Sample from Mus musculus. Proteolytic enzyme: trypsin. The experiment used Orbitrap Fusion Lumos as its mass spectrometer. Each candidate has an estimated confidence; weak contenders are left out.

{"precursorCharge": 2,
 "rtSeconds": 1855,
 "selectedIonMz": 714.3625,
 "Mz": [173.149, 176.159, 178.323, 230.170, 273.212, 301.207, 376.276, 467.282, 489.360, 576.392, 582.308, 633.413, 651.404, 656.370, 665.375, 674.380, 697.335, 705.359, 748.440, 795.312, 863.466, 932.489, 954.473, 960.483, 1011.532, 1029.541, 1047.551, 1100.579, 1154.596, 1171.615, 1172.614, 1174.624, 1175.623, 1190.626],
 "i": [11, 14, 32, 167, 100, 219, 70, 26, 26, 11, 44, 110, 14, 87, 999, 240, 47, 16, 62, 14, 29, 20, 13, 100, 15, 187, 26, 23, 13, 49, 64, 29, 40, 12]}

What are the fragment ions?
230.170,intact tag
273.212,a1
301.207,b1
376.276,y1
467.282,b3-H3PO4
489.360,y2
576.392,y3
582.308,b4-H3PO4
633.413,y4
665.375,precursor-H3PO4^2
697.335,b5-H3PO4
705.359,precursor-H2O^2
748.440,y5
795.312,b5
863.466,y6
932.489,y7-H3PO4
954.473,b8-H3PO4
1029.541,y8-H3PO4

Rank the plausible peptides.
[+229.1629]-APS[+79.9663]DDGSLK[+229.1629]
Match confidence: 99%

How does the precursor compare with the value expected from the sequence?
Using the theoretical m/z of 714.3628, one obtains an error of -0.4 ppm.

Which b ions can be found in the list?
b1 and b5.

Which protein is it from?
Unconventional myosin-XVIIIa (Myo18a, Q9JMH9), residues 1992 to 2000.

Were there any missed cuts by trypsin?
Count: 0.